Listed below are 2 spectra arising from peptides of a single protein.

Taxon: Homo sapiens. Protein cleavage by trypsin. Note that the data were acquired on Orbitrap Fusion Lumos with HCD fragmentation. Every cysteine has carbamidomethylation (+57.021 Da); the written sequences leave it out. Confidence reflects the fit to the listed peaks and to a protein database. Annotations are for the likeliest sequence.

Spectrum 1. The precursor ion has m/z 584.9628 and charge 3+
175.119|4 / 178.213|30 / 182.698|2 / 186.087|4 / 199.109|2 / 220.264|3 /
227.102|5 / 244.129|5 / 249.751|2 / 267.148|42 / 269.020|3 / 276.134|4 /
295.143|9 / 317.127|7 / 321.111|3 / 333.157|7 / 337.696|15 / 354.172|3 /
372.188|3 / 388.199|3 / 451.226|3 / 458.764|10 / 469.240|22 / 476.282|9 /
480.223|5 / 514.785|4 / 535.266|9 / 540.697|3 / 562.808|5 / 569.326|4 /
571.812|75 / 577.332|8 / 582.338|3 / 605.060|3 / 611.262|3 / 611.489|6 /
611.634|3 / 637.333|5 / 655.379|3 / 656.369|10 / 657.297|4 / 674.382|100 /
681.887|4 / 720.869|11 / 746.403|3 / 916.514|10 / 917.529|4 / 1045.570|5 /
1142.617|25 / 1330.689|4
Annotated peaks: 674.38 is y6 | 571.81 is y9++ | 267.15 is a2 | 1142.62 is y9 | 469.24 is int PEK(gg) | 337.70 is y6++ | 720.87 is y12-H2O++ | 458.76 is y7++ | 916.51 is y7 | 656.37 is y6-H2O | 295.14 is b2 | 476.28 is y4 | 577.33 is y5 | 333.16 is int FQG | 317.13 is int QGM | 227.10 is int PE | 562.81 is y9-H2O++ | 480.22 is b4 | 1045.57 is y8 | 637.33 is y10++ | 175.12 is y1 | 276.13 is int FQ | 186.09 is int QG | 1330.69 is y11 | 611.26 is b5 | 372.19 is int EK(gg) | 199.11 is int PT
Possible identities:
1) FFQGMPEK(gg)PTTTVR, probability 0.99

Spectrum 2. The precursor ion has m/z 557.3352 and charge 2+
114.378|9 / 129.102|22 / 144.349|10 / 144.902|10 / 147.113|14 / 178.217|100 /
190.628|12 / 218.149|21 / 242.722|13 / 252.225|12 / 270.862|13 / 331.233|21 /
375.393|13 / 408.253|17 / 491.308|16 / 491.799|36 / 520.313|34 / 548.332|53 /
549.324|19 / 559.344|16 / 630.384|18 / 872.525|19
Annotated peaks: 548.33 is precursor-H2O++ | 129.10 is y1-H2O | 218.15 is y2 | 331.23 is y3 | 872.53 is y7 | 630.38 is y6 | 559.34 is y5 | 147.11 is y1
Possible identities:
1) QLK(gg)AEVIAK, probability 0.99

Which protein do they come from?
DNA mismatch repair protein Msh2 (MSH2, P43246).

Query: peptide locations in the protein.
FFQGMPEKPTTTVR (22-35), QLKAEVIAK (910-918).

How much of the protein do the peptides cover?
They cover 2% of the protein, 23 of its 934 residues.